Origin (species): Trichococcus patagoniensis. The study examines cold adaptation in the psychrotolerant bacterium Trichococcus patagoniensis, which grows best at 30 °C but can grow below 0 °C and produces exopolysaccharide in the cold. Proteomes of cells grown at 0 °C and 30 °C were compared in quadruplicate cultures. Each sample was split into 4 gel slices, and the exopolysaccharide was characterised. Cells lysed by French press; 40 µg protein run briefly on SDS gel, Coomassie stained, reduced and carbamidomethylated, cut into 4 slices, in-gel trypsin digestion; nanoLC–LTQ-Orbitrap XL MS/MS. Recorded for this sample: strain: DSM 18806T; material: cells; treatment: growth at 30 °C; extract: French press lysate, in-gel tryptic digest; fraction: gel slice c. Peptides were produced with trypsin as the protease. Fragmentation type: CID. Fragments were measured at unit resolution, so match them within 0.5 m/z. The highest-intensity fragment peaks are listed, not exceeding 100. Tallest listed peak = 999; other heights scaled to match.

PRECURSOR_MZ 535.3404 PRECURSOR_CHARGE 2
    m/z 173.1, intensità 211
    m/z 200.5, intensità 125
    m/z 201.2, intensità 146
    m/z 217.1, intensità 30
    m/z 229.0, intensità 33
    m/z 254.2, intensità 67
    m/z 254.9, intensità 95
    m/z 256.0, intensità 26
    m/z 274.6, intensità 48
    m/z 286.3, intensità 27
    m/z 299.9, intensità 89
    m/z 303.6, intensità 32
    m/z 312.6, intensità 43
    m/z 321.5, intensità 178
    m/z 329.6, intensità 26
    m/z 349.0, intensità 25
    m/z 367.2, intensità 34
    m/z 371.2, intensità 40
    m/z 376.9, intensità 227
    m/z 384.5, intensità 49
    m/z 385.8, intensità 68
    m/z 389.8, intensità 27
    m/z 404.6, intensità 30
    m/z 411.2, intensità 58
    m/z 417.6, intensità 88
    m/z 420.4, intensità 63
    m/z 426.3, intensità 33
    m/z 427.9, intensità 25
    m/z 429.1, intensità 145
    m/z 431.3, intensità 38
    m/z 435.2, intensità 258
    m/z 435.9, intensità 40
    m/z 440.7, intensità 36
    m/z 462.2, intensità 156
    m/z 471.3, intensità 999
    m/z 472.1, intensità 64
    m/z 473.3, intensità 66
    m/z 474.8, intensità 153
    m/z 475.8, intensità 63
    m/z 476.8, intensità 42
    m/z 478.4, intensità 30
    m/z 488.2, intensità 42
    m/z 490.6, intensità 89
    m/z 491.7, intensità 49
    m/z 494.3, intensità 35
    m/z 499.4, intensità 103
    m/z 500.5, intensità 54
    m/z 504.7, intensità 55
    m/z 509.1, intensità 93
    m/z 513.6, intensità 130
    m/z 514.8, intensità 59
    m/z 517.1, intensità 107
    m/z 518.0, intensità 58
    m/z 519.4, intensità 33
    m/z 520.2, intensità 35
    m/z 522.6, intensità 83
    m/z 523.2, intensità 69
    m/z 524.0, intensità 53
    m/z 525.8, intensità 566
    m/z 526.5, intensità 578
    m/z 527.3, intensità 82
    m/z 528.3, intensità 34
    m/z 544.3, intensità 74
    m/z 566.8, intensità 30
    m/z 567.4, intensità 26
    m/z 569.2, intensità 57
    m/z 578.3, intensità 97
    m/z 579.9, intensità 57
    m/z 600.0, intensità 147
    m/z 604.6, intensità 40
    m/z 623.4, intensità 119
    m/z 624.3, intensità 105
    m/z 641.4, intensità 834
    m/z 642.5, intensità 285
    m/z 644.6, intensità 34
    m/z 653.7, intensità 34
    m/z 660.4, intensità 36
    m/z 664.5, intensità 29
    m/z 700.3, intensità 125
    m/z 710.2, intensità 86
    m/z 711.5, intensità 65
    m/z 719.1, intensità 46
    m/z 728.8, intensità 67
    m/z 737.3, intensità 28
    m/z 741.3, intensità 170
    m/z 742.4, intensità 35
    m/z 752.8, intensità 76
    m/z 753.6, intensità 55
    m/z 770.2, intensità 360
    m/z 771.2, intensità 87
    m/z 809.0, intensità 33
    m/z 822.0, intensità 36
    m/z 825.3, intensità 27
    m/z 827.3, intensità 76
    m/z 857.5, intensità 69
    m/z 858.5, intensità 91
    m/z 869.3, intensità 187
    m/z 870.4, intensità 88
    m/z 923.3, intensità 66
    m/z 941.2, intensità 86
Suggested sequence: SLVEPIKRK
Confidence: firm
Elemental formula: C48H88N14O13
Precursor mass error: +0.7 ppm
Bond coverage: 5 of 8
Organism: Trichococcus patagoniensis
Peaks accounted for: a2 at 173.1; b2 at 201.2; b3 at 299.9; y5++ at 321.5; b4-H2O at 411.2; b4 at 429.1; y3 at 431.3; y7++ at 435.2; precursor-H2O++ at 526.5; y4 at 544.3; y5 at 641.4; y5 M+1 at 642.5; y6 at 770.2; y6 M+1 at 771.2; y7 at 869.3; y7 M+1 at 870.4